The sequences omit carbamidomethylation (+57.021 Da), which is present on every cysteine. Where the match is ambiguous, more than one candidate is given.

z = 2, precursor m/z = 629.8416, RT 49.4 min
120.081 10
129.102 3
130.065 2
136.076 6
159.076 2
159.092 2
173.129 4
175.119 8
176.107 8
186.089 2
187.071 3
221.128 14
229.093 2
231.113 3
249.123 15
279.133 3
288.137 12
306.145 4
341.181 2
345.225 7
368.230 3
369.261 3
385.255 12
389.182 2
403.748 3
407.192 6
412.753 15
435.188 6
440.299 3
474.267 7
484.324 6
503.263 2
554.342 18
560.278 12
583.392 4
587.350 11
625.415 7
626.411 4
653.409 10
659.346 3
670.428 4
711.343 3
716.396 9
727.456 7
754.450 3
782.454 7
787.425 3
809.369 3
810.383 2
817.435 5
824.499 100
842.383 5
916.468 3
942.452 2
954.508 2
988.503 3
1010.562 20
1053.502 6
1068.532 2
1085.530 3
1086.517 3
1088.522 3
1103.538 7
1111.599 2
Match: FTGEPGSVVPLR (prob. 99%)
Mods: none; Chemical formula: C57H91N15O17; Calculated monoisotopic mass: 1257.6717 Da; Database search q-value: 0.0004; Measured neutral mass: 1257.669 Da; Order not fixed by the main ion series: F1-T2, P5-G6, P10-L11
Matched peaks: 120.081 -> immonium F, 159.076 -> internal-TG, 175.119 -> y1, 187.071 -> internal-GE, 221.128 -> a2, 231.113 -> b2-H2O, 249.123 -> b2, 288.137 -> b3-H2O, 306.145 -> b3, 341.181 -> internal-PGSV, 368.230 -> y3-NH3, 385.255 -> y3, 403.748 -> y8-H2O++, 407.192 -> a4, 412.753 -> y8++, 435.188 -> b4, 484.324 -> y4, 583.392 -> y5, 670.428 -> y6, 824.499 -> y8, 1010.562 -> y10
Looks chimeric with: RLVANVENGNTELEGLR/3 at m/z 628.67, with 345.225 -> y3, 369.261 -> b3, 440.299 -> b4, 474.267 -> y4, 554.342 -> b5, 587.350 -> y5, 653.409 -> b6, 716.396 -> y6, 782.454 -> b7, 988.503 -> y9

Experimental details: Proteolysis was carried out with trypsin. Instrument: Q Exactive; fragmentation: HCD.